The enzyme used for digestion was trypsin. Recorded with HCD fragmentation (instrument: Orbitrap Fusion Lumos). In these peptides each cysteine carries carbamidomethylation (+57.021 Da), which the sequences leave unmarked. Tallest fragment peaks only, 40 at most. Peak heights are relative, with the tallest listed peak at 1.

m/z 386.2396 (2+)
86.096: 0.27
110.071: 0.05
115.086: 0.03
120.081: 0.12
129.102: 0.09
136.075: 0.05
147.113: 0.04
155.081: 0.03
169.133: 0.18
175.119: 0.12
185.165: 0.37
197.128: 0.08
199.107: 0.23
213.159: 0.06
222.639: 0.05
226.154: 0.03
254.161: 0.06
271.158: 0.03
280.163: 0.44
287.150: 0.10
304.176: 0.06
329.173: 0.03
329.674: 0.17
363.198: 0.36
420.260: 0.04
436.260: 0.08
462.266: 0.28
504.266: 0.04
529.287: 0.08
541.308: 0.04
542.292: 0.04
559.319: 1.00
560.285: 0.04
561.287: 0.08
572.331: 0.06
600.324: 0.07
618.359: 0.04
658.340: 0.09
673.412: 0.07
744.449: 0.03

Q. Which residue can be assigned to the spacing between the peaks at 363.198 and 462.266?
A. A gap of 99.068 fits valine (V), residue mass 99.068.

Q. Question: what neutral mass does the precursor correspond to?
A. 770.465 Da, calculated as (m/z − 1.00728) × 2.

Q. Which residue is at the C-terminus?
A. Arginine, symbol R.

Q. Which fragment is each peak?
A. 175.119 (y1 +R); 363.198 (y3 +TS); 462.266 (y4 +V); 559.319 (y5 +P); 280.163 (y5²⁺); 213.159 (b2 +VI); 541.308 (y5-H2O); 542.292 (y5-NH3); 271.158 (y5-H2O²⁺); 185.165 (a2); 169.133 (int PV-CO); 197.128 (int PV); 86.096 (Imm-L/I)

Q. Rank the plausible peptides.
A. VIPVTSR [95%]

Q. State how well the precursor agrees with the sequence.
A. The calculated value is m/z 386.2398, and the resulting error is -0.5 ppm.

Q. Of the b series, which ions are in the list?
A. b2.